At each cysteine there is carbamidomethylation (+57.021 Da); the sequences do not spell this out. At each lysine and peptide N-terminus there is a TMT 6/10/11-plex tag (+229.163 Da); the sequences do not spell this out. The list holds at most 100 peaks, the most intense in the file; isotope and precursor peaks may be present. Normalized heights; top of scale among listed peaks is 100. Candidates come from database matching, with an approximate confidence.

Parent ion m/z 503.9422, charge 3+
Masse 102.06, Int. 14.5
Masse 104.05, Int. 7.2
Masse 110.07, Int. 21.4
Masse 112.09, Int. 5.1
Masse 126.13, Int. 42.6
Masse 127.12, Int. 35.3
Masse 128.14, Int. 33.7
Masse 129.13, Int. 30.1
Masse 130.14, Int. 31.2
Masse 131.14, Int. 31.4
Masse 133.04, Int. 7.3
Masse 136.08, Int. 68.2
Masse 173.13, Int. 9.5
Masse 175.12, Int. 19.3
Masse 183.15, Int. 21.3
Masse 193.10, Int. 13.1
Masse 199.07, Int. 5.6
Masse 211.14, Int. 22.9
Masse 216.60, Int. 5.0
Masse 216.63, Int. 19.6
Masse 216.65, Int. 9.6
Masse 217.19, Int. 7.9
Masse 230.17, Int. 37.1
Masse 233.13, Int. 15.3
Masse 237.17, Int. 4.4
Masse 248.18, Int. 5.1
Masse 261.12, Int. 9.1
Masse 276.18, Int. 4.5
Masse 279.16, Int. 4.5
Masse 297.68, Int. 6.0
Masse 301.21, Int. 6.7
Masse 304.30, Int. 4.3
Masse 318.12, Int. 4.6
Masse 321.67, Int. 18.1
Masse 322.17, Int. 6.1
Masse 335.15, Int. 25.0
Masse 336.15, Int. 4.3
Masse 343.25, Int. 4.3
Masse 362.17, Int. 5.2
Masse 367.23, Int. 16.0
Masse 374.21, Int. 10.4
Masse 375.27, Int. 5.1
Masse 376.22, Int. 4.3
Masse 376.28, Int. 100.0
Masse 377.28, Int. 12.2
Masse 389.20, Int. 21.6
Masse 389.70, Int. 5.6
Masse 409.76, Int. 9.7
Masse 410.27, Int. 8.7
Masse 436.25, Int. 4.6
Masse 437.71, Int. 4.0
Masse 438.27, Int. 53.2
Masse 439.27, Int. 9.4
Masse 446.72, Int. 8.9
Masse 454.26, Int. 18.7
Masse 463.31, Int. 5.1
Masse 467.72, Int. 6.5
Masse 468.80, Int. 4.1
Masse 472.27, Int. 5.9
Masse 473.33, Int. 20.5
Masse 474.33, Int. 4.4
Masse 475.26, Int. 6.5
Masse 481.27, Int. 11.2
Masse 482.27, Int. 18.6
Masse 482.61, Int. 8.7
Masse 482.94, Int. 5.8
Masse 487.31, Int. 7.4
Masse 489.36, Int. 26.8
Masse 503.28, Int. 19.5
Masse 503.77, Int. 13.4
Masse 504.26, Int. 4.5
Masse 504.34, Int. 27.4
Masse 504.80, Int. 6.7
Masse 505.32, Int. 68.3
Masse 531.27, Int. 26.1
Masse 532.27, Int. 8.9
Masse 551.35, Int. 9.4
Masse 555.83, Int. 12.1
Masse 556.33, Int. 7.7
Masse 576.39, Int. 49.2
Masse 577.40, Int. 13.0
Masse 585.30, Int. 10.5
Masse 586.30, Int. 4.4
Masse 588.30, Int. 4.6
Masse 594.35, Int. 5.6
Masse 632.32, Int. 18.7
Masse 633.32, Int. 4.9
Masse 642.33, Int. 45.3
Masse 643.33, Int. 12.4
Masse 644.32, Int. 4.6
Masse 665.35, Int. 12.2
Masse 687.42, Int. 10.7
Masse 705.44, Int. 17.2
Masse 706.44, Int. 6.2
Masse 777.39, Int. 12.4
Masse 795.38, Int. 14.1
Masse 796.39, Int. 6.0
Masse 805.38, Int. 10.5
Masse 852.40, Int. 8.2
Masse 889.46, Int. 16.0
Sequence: HSMGYESLK (almost certain, 99%)
Elemental formula: C61[13C]8H110N14[15N]2O19S
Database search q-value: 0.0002
Protein match: Neuroserpin (Serpini1, Q9JLD2)
Order taken from the database: none
Annotation: y1 376.28, y2 489.36, y3 576.39, y4 705.44, b1 367.23, b2 454.26, b3 585.30, b4 642.33, b4++ 321.67, b5 805.38, b6++ 467.72, y4-H2O 687.42, b2-H2O 436.25, a5 777.39, immonium E 102.06, immonium M 104.05, immonium H 110.07, immonium Y 136.08, cleaved tag 230.17, reporter 126.13, reporter 127.12, reporter 128.14, reporter 129.13, reporter 130.14, reporter 131.14, b4++ isotope 322.17, y1 isotope 377.28, y3 isotope 577.40, b3 isotope 586.30, b4 isotope 643.33, b4 2nd isotope 644.32, y4 isotope 706.44

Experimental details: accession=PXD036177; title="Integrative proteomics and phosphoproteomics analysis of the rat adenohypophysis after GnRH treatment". Sample source (organism): Rattus norvegicus. Proteins were cut into peptides with trypsin. The instrument was Q Exactive HF, and the fragmentation method was HCD.